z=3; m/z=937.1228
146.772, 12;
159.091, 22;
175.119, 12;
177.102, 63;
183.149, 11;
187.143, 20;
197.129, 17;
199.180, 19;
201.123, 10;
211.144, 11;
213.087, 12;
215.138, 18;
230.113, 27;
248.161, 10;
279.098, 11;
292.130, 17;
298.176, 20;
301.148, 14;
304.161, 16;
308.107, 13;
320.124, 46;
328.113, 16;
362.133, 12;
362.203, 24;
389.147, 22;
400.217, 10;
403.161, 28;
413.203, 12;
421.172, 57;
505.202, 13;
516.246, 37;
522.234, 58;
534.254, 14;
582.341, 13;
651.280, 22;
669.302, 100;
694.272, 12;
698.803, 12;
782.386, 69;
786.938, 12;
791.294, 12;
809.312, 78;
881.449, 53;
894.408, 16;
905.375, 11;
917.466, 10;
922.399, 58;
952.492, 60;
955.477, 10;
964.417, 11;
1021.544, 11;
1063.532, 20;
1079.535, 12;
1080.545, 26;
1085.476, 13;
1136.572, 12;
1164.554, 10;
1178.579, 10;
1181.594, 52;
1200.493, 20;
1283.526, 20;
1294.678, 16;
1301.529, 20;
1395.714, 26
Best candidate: [Carbamidomethyl]-FDTLC[Carbamidomethyl]DLYDTLTITQAVIFC[Carbamidomethyl]NTK, 0.65; else FD[Carbamidomethyl]TLC[Carbamidomethyl]DLYDTLTITQAVIFC[Carbamidomethyl]NTK, 0.05; else other, 0.30
The doubt is over which residue is modified.
Measured neutral mass: 2808.347 Da
Peak assignments under the best match:
a(1) 177.102
int(TL-28) 187.143
int(TL-18) 197.129
int(TL) 215.138
int(TQ) 230.113
y(2) 248.161
int(YD) 279.098
a(2) 292.130
int(TQA) 301.148
int(FC[Carbamidomethyl]) 308.107
b(2) 320.124
y(3) 362.203
int(LC[Carbamidomethyl]D) 389.147
int(TQAV) 400.217
b(3)-18 403.161
b(3) 421.172
y(4)-17 505.202
b(4)-18 516.246
y(4) 522.234
b(4) 534.254
y(5) 669.302
y(6) 782.386
b(6)-18 791.294
b(6) 809.312
y(7) 881.449
b(7) 922.399
y(8) 952.492
y(9)-17 1063.532
y(9) 1080.545
y(10)-17 1164.554
y(10) 1181.594
b(9) 1200.493
b(10)-18 1283.526
y(11) 1294.678
b(10) 1301.529
y(12) 1395.714

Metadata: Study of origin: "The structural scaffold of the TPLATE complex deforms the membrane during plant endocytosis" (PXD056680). The material is from Arabidopsis thaliana. enzyme=trypsin.